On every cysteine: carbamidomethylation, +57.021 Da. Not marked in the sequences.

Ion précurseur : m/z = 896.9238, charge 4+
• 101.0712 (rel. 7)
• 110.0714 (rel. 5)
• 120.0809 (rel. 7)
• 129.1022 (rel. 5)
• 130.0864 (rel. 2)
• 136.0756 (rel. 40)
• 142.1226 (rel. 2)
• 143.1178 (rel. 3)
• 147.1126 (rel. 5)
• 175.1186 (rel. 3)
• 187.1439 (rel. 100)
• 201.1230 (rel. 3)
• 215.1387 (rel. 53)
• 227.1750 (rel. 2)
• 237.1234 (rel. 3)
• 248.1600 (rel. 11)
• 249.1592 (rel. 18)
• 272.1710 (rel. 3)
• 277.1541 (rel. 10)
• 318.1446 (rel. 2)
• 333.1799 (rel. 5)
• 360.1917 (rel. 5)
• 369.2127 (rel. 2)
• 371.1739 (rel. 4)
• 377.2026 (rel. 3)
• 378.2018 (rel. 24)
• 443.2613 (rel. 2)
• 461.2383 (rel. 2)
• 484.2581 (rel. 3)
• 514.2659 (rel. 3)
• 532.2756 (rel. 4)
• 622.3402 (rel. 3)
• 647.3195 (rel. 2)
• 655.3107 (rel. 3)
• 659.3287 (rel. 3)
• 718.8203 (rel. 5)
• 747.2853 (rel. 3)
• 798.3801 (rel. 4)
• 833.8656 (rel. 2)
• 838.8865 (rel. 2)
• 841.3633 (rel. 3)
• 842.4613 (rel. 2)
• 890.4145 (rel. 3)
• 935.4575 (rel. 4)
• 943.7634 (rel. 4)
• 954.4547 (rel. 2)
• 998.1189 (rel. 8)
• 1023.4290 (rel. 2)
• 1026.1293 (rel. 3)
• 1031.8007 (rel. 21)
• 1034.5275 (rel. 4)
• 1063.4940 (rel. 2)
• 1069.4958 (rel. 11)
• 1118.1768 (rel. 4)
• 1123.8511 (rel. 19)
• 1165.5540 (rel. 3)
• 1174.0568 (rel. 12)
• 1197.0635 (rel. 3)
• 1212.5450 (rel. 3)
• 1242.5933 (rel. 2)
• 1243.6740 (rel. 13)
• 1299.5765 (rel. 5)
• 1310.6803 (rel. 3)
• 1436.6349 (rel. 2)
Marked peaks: 147.1126 is y(1) +K, 248.1600 is y(2) +T, 377.2026 is y(3) +E, 655.3107 is y(5) +FM, 954.4547 is y(8) +LGE, 1212.5450 is y(10) +EE, 1299.5765 is y(11) +S, 1436.6349 is y(12) +H, 718.8203 is y(12)(2+), 833.8656 is y(14)(2+) +TE, 890.4145 is y(15)(2+) +L, 1174.0568 is y(21)(2+), 1242.5933 is y(22)(2+) +H, 943.7634 is y(25)(3+) +CAN, 998.1189 is y(26)(3+) +Y, 1031.8007 is y(27)(3+) +T, 1069.4958 is y(28)(3+) +L, 1123.8511 is y(29)(3+) +Y, 215.1387 is b(2) +TL, 378.2018 is b(3) +Y, 129.1022 is y(1)-H2O, 130.0864 is y(1)-NH3, 1165.5540 is y(21)-NH3(2+), 360.1917 is b(3)-H2O, 187.1439 is a(2), 249.1592 is internal LY-CO, 277.1541 is internal LY, 110.0714 is immonium H, 120.0809 is immonium F, 136.0756 is immonium Y
Assignment: TLYLTYCANHPSAVNVLTEHSEELGEFMETK as its M+1 isotope (confidence 90%)
Modified residues: only the fixed ones; Calculated mass: 3582.6647 Da; From protein: Rho guanine nucleotide exchange factor 7 (ARHGEF7, Q14155); Protein positions: 359-389; Species: Homo sapiens; Precursor neutral mass: 3583.666 Da (M+1 peak)

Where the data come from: Organism: Homo sapiens. Recorded for this sample: method: strong cation exchange fractionation; extract: strong cation exchange peptide fraction; fraction: SCX fraction X. Protease for the digest: trypsin. The experiment used HCD for fragmentation.